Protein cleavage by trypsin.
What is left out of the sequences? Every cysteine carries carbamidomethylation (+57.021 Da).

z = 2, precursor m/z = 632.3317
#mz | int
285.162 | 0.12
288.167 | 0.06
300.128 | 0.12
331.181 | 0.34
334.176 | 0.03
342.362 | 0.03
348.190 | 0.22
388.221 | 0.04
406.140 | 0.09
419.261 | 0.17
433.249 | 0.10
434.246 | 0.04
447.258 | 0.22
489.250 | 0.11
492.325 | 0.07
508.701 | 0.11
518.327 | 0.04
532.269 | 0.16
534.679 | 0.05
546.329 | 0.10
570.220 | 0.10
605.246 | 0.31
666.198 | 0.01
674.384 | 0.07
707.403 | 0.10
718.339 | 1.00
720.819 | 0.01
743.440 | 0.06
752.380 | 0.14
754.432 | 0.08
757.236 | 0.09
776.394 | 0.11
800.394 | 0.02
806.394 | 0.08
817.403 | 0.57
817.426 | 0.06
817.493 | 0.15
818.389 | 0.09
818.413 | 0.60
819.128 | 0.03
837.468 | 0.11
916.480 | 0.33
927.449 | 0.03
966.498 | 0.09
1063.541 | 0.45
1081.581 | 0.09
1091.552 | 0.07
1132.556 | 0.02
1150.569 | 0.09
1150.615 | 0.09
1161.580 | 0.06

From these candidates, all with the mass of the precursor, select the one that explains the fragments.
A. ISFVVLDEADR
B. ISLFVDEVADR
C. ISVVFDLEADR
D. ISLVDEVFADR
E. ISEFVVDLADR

Option A: ISFVVLDEADR. The number of matched b and y ions is 10 for A, 3 for B, 5 for C, 3 for D and 3 for E.

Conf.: confident, 99%
Peak identities: 605.25 [y5]; 718.34 [y6]; 817.40 [y7]; 916.48 [y8]; 1063.54 [y9]; 532.27 [y9++]; 1150.57 [y10]; 348.19 [b3]; 447.26 [b4]; 546.33 [b5]; 1132.56 [y10-H2O]; 419.26 [a4]; 334.18 [internal-SFV]